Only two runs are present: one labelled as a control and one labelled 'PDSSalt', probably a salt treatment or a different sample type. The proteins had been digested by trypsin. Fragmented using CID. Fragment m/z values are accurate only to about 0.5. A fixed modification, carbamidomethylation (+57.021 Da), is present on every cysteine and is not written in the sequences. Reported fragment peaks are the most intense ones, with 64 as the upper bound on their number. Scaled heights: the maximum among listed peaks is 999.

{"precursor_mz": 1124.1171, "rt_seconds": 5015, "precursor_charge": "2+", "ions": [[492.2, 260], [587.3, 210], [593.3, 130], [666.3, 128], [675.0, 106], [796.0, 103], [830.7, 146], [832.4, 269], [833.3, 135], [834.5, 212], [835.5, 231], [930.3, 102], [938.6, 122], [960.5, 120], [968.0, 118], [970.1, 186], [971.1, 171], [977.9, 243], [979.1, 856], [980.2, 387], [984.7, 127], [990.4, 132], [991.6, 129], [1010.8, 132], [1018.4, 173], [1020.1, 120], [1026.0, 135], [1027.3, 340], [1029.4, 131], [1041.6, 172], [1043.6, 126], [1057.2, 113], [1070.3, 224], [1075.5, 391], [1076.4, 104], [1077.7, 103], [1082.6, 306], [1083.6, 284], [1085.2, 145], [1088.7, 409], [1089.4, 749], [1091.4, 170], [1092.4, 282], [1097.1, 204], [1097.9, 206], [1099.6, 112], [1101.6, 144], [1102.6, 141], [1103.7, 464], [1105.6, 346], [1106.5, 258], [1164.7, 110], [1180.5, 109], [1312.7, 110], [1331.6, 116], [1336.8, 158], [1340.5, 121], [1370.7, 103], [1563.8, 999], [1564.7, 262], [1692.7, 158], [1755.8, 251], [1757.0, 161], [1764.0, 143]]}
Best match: AVTLVAEPFTVENGLLTPTFK
Estimated confidence: 90%
Formula: C105H167N23O31
Bond coverage: 8 of 20
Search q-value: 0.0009
Order taken from the database: V2-V5, P8-T10, V11-E12, N13-L16, P18-K21
Peak labels: y14 = 1563.8; y20++ = 1088.7; y14 iso1 = 1564.7; y4 = 492.2; b17 = 1755.8; b17 iso1 = 1757.0; y15 = 1692.7; y10-H2O = 1101.6; y16 = 1764.0; y9 = 990.4; b10 = 1029.4; y5 = 593.3; b7-H2O = 666.3